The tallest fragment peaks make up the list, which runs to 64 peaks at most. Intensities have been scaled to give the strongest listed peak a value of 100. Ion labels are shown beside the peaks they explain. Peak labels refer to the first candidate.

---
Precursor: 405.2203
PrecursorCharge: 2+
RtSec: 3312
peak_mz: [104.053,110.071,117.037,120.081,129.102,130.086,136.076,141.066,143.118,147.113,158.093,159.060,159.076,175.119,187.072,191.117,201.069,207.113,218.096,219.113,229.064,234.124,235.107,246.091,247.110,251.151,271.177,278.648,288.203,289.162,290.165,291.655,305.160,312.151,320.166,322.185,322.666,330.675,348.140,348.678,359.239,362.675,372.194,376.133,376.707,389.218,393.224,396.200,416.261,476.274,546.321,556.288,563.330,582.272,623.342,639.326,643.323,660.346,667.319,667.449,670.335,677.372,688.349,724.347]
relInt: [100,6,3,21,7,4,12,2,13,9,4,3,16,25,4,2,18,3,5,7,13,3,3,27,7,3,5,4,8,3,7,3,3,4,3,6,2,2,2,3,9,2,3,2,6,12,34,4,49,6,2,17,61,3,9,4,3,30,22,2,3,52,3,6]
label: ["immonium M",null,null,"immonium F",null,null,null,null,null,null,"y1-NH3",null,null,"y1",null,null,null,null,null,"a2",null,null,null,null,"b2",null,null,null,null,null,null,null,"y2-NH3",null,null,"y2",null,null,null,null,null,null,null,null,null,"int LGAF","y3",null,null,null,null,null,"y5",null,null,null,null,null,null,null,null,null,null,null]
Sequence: M[+15.9949]VLGAFR [0.90]
Mods: oxidation on M1
Monoisotopic mass: 808.4265 Da
Error: -0.6 ppm
Bond coverage: 4 of 6
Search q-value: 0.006

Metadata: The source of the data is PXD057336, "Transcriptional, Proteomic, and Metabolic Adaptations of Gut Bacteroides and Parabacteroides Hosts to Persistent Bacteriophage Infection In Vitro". The digest was prepared with trypsin. Spectra were recorded on Orbitrap Exploris 480 using HCD fragmentation.